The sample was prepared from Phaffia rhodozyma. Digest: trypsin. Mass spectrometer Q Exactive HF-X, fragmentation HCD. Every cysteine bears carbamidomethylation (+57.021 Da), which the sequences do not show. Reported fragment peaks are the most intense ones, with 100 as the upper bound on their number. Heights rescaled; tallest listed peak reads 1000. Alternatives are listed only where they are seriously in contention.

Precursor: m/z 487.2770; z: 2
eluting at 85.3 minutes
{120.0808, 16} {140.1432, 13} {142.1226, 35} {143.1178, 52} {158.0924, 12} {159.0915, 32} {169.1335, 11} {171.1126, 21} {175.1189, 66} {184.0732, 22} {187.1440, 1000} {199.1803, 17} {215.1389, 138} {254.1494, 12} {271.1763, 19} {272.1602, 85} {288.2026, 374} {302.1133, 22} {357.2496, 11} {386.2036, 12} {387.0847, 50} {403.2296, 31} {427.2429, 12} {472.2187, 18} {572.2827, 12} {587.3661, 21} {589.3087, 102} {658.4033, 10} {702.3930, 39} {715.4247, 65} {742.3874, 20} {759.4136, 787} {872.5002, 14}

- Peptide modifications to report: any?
  No reportable modification.

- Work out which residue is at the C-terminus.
  R, that is, arginine.

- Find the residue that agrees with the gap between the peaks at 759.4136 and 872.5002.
  The gap equals 113.0866 and corresponds to leucine or isoleucine (L/I), which has a residue mass of 113.0841.

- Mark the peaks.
  187.1440 [a2], 759.4136 [y6], 288.2026 [y2], 215.1389 [b2], 589.3087 [y4], 272.1602 [b3], 175.1189 [y1], 143.1178 [IG-CO internal], 702.3930 [y5], 159.0915 [imm. W], 403.2296 [y3], 302.1133 [WD internal], 171.1126 [IG internal], 742.3874 [y6-NH3], 271.1763 [y2-NH3], 472.2187 [GLWD internal], 872.5002 [y7], 572.2827 [y4-NH3], 158.0924 [y1-NH3], 254.1494 [b3-H2O], 386.2036 [y3-NH3]

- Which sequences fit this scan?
  TIGLWDLR
Confidence: 99%